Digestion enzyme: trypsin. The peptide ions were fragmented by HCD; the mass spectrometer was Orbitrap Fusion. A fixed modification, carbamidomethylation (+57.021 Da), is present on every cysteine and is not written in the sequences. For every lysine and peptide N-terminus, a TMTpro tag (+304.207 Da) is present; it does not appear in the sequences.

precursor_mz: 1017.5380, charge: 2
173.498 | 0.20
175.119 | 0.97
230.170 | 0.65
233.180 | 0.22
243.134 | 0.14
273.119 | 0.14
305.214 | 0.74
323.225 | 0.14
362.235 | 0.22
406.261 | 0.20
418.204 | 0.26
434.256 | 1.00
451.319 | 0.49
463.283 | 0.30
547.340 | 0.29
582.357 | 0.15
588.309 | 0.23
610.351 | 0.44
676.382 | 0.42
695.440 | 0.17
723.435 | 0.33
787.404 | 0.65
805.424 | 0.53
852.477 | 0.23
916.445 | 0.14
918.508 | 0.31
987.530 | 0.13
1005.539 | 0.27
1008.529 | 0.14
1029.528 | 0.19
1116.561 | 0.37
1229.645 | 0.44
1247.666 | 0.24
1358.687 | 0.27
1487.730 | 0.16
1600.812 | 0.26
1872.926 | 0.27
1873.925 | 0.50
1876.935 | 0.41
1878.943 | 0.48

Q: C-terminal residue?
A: Residue: arginine (R).

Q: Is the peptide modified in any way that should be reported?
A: No modifications to list.

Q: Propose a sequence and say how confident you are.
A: ELEELSLEAQGIGADR 99%

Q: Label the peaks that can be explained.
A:
175.119 → y1 +R
418.204 → y4 +GAD
588.309 → y6 +GI
787.404 → y8 +AQ
916.445 → y9 +E
1029.528 → y10 +L
1116.561 → y11 +S
1229.645 → y12 +L
1358.687 → y13 +E
1487.730 → y14 +E
1600.812 → y15 +L
434.256 → b1 +E
547.340 → b2 +L
676.382 → b3 +E
805.424 → b4 +E
918.508 → b5 +L
1005.539 → b6 +S
1247.666 → b8 +LE
273.119 → y2-NH3
987.530 → b6-H2O
406.261 → a1
1008.529 → p-H2O(2+)
243.134 → internal LE
305.214 → intact tag

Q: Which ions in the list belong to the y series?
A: y1, y4, y6, y8, y9, y10, y11, y12, y13, y14 and y15.